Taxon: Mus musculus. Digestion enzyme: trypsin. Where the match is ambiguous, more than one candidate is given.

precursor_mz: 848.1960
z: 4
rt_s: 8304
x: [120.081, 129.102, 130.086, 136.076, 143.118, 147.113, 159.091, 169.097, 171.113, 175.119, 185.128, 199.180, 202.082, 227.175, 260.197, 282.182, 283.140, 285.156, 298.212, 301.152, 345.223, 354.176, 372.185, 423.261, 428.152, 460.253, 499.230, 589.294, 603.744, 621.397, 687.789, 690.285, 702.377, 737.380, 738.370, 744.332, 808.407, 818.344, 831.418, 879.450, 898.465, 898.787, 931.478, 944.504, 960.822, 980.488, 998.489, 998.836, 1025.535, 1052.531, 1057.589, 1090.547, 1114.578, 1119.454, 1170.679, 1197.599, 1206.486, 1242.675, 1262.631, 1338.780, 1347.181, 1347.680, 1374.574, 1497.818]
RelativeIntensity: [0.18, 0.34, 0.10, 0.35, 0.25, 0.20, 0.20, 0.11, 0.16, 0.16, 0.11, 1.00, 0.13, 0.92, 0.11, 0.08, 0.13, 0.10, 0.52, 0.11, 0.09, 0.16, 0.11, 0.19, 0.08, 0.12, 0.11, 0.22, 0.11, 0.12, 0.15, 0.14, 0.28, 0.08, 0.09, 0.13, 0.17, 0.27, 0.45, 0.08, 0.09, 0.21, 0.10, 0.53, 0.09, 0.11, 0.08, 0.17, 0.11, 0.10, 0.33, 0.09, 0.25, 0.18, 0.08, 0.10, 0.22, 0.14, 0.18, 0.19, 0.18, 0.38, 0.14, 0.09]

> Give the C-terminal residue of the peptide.
K, that is, lysine.

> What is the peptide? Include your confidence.
1. ILAVNSVGLEDVMHEDAVAALKNTYDVVYLK, 0.99

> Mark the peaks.
y1-H2O = 129.10, y1-NH3 = 130.09, Imm-Y = 136.08, y1 = 147.11, a2 = 199.18, b2 = 227.18, y2 = 260.20, internal VNS-H2O = 283.14, internal AVN = 285.16, b3 = 298.21, internal VNS = 301.15, internal AVNS = 372.19, y3 = 423.26, y5 = 621.40, y23^3+ = 879.45, y24^3+ = 898.47, y25^3+ = 931.48, y27^3+ = 998.49, y19^2+ = 1090.55, y9 = 1114.58, y21^2+ = 1197.60, y10 = 1242.68, y24^2+ = 1347.18, y24^2+ M+1 = 1347.68, y13 = 1497.82

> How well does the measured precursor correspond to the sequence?
Taking 848.1970 as the calculated m/z, the error equals -1.2 ppm.

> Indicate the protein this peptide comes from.
Disks large homolog 4 (Dlg4, Q62108), residues 212 to 242; it is shared, with other genes numbering 3.

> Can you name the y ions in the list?
y1, y2, y3, y5, y9, y10, y13, y19, y21, y23, y24, y25 and y27.